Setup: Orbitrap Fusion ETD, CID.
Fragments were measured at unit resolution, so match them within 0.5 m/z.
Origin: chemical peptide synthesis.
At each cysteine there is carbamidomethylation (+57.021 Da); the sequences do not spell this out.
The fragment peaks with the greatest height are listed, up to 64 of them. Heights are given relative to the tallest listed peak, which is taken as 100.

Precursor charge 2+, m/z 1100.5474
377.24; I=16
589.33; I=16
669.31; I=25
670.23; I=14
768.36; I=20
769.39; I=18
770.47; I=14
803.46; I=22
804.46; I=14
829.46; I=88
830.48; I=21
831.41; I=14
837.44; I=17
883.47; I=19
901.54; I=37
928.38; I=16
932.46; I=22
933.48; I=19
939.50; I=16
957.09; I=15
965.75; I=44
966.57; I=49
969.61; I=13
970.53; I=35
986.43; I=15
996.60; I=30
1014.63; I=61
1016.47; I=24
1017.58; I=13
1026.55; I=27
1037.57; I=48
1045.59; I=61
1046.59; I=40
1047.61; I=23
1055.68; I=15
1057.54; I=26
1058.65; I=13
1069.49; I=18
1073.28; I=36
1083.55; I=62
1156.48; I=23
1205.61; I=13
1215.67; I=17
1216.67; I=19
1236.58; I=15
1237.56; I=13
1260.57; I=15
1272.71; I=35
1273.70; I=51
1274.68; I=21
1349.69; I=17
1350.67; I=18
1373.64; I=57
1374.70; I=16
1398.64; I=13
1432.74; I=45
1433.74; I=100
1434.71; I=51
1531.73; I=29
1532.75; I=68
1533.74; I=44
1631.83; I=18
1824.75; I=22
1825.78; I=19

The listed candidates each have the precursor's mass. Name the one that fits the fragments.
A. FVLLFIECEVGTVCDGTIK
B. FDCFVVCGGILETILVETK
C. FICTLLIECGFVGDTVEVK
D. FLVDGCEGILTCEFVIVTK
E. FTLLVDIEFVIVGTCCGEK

FDCFVVCGGILETILVETK, option B. Matches among the b and y ions: 3 for A, 14 for B, 4 for C, 3 for D and 2 for E.

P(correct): 0.90
Identified fragments: 1045.59 (y(9)+) | 1432.74 (y(13)+) | 1046.59 (y(9)+ isotope) | 1272.71 (y(12)+) | 1531.73 (y(14)+) | 669.31 (b(5)+) | 932.46 (y(8)+) | 803.46 (y(7)+) | 768.36 (b(6)+) | 1215.67 (y(11)+) | 928.38 (b(7)+) | 589.33 (y(5)+) | 377.24 (y(3)+) | 804.46 (y(7)+ isotope) | 670.23 (b(5)+ isotope) | 969.61 (y(17)++)